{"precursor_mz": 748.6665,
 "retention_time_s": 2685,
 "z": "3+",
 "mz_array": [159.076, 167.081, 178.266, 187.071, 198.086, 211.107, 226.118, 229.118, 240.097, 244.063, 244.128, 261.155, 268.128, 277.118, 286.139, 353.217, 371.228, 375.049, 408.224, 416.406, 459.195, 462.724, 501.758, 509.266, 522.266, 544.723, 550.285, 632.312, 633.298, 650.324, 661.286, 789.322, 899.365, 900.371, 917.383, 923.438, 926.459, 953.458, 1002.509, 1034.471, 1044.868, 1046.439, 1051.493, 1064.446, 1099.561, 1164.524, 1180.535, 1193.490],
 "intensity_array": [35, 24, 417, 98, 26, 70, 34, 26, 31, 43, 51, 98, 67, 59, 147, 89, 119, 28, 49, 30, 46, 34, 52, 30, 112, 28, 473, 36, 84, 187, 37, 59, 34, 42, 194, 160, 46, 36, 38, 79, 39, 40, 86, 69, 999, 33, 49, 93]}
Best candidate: ADETKDEQFEQC[+71.0371]VQNFNK
Estimated probability: 75%
Alternative assignments: something unlisted (confidence 25%)
Fragment assignments: {"a2": 159.076, "b2": 187.071, "y2-NH3": 244.128, "y2": 261.155, "y3": 408.224, "b8++": 459.195, "y4": 522.266, "y5-NH3": 633.298, "y5": 650.324, "b11++": 661.286, "b7": 789.322, "b8-H2O": 899.365, "b8": 917.383, "y7": 923.438, "y8-NH3": 1034.471, "b9-H2O": 1046.439, "y8": 1051.493, "b9": 1064.446, "y9": 1180.535, "b10": 1193.490}

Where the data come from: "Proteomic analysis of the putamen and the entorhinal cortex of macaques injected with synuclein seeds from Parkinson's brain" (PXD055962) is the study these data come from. Conditions of this sample: organism: Papio (baboon). The peptides come from proteins digested with trypsin. Recorded with HCD fragmentation (instrument: Orbitrap Fusion Lumos).